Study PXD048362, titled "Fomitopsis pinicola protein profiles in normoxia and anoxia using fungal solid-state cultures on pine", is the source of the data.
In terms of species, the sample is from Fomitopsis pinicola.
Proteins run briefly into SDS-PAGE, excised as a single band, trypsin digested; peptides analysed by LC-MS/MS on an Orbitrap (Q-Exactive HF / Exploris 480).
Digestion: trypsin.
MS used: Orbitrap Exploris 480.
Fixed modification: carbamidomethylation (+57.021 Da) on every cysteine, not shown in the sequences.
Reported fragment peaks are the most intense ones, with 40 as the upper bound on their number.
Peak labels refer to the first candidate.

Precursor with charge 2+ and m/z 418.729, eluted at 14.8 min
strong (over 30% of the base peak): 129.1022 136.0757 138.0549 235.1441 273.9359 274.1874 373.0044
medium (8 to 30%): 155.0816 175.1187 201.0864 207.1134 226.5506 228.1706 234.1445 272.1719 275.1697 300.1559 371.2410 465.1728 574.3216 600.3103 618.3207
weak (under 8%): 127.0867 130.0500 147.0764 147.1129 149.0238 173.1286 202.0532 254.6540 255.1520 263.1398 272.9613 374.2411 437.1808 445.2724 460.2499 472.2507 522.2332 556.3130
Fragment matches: 147.0764 y1 +Q, 275.1697 y2 +K, 374.2411 y3 +V, 445.2724 y4 +A, 574.3216 y5 +E, 263.1398 b2 +YV, 130.0500 y1-NH3, 556.3130 y5-H2O, 235.1441 a2, 300.1559 internal-VEA, 136.0757 immonium Y
Peptide call: YVEAVKQ
Confidence: 0.98
Chemical formula: C38H61N9O12; Monoisotopic mass: 835.4440 Da; Intensity explained: 33%; Backbone bonds with an ion: 5 of 6; Protein: Superoxide dismutase (FOMPIDRAFT_1024765, S8E4G4); Position in protein: 217-223; Observed mass: 835.443 Da; Order not fixed by the main ion series: Y1-V2